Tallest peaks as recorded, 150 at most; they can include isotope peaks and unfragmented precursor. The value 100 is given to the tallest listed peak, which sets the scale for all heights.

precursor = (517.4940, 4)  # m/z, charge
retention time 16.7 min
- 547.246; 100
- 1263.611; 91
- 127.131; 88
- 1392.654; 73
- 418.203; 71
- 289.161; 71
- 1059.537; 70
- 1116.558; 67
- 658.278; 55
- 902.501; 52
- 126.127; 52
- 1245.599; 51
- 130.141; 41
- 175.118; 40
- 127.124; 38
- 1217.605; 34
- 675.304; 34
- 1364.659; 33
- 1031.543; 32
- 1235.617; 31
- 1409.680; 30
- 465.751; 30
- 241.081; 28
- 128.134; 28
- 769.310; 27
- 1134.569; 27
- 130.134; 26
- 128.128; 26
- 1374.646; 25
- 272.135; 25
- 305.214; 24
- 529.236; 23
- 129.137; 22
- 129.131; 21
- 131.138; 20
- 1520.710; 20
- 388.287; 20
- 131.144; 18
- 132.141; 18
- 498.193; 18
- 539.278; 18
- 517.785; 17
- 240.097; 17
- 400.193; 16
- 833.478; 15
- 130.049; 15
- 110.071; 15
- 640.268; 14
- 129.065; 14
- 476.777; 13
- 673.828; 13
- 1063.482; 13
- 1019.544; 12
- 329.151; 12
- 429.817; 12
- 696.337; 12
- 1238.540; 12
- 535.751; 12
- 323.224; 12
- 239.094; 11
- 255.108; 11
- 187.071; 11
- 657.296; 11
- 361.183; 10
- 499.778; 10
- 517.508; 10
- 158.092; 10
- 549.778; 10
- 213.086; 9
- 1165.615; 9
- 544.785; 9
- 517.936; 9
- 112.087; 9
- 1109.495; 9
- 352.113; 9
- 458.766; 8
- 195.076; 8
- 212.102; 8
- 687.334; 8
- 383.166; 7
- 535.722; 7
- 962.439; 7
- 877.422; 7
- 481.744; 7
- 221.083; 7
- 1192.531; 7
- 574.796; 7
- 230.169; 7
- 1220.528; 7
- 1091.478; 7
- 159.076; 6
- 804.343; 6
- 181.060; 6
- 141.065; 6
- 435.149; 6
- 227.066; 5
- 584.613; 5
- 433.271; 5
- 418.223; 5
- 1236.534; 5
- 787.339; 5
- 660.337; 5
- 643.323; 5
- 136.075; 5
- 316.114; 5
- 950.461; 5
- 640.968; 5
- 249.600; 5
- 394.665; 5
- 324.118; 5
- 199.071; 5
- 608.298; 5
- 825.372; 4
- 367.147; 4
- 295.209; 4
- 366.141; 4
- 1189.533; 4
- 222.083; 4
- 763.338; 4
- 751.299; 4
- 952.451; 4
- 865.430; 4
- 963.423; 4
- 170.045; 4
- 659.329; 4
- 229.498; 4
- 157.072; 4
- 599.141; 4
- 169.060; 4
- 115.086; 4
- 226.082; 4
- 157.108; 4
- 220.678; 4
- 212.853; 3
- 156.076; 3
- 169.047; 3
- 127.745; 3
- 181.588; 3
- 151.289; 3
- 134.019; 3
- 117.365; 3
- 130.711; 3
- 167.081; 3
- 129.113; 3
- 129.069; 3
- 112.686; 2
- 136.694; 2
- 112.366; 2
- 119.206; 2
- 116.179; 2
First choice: EDDRK(tmtpro)EGEEQEENR [high]
Elemental formula: C75[13C]7H132N24[15N]2O36
Mass error: -0.2 ppm
Explained intensity: 64%
Cleavages seen: 9 of 13
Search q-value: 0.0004
From protein: DNA (cytosine-5)-methyltransferase 3A (Dnmt3a, O88508)
Residues: 17-30
Protein's organism: Mus musculus
Measured neutral mass: 2065.947 Da
Peaks accounted for: {"112.09": "Imm-R-17", "126.13": "reporter ion", "127.12": "reporter ion", "127.13": "reporter ion", "128.13": "reporter ion", "128.13": "reporter ion", "129.11": "Imm-R", "129.13": "reporter ion", "129.14": "reporter ion", "130.13": "reporter ion", "130.14": "reporter ion", "131.14": "reporter ion", "131.14": "reporter ion", "132.14": "reporter ion", "157.11": "y1-18", "158.09": "y1-17", "159.08": "int. EG-28", "169.06": "int. EG-18", "175.12": "y1", "187.07": "int. EG", "227.07": "b2-18", "249.60": "b4-18^2", "272.14": "y2-17", "289.16": "y2", "305.21": "tag ion", "316.11": "int. EGE", "329.15": "y5-18^2", "400.19": "y3-18", "418.20": "y3", "465.75": "b5-18^2", "498.19": "b4-18", "529.24": "y4-18", "539.28": "b6^2", "547.25": "y4", "608.30": "y12^3", "657.30": "y5-18", "658.28": "y5-17", "675.30": "y5", "804.34": "y6", "833.48": "int. DRK(tmtpro)E", "1059.54": "b6-18", "1116.56": "b7-18", "1134.57": "b7", "1235.62": "a8", "1245.60": "b8-18", "1263.61": "b8", "1364.66": "a9", "1374.65": "b9-18", "1392.65": "b9", "1520.71": "b10"}

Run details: Taxonomy: Mus musculus. Experimental condition: material: chondrocytes; extract: total protein (unenriched); fraction: 10. The protease here was trypsin. Tandem mass spectra were obtained on Orbitrap Fusion Lumos.